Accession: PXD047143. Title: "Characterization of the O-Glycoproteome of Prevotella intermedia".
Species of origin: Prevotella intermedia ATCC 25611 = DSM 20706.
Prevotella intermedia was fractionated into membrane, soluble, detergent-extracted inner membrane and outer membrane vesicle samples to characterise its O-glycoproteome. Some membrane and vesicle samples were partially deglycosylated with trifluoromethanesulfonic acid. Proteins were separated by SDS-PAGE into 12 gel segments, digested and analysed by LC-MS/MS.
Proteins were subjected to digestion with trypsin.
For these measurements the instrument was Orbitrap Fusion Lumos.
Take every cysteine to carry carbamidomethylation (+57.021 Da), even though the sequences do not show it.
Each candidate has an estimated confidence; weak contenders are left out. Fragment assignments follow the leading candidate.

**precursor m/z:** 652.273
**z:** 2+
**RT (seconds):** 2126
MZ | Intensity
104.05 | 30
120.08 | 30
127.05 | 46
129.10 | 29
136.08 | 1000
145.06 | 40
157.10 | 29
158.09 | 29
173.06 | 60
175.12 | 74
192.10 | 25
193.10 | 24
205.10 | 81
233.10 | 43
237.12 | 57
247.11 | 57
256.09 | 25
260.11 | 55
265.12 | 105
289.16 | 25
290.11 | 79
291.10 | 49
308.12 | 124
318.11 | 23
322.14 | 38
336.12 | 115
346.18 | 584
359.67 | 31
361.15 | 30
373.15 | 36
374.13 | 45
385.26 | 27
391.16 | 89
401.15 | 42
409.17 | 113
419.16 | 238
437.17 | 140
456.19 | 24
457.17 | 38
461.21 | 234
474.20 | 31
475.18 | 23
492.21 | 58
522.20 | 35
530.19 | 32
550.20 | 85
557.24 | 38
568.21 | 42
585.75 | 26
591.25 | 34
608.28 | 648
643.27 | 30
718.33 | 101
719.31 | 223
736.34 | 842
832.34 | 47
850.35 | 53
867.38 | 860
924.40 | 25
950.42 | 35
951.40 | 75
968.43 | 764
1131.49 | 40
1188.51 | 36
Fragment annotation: 175.12 y(1) +R | 289.16 y(2) +N | 346.18 y(3) +G | 461.21 y(4) +D | 608.28 y(5) +F | 736.34 y(6) +Q | 867.38 y(7) +M | 968.43 y(8) +T | 1131.49 y(9) +Y | 1188.51 y(10) +G | 173.06 b(2) +N[+0.9840]G | 336.12 b(3) +Y | 437.17 b(4) +T | 568.21 b(5) +M | 158.09 y(1)-NH3 | 591.25 y(5)-NH3 | 718.33 y(6)-H2O | 719.31 y(6)-NH3 | 359.67 y(6)-H2O++ | 850.35 y(7)-NH3 | 950.42 y(8)-H2O | 951.40 y(8)-NH3 | 557.24 y(9)-H2O++ | 585.75 y(10)-H2O++ | 318.11 b(3)-H2O | 419.16 b(4)-H2O | 550.20 b(5)-H2O | 145.06 a(2) | 308.12 a(3) | 409.17 a(4) | 643.27 precursor-H2O++ | 205.10 int. TM-CO | 233.10 int. TM | 237.12 int. YT-CO | 247.11 int. YT-H2O | 260.11 int. MQ | 265.12 int. YT | 322.14 int. GYT | 361.15 int. TMQ | 391.16 int. QFD | 522.20 int. MQFD | 104.05 Imm-M | 120.08 Imm-F | 136.08 Imm-Y
Best match: N[+0.9840]GYTMQFDGNR
Certainty: almost certain, 99%
Runners-up: none close
Chemical formula: C54H78N16O20S
Explained intensity: 91%
Bonds covered: 10 of 10
Stretches of unproven order: none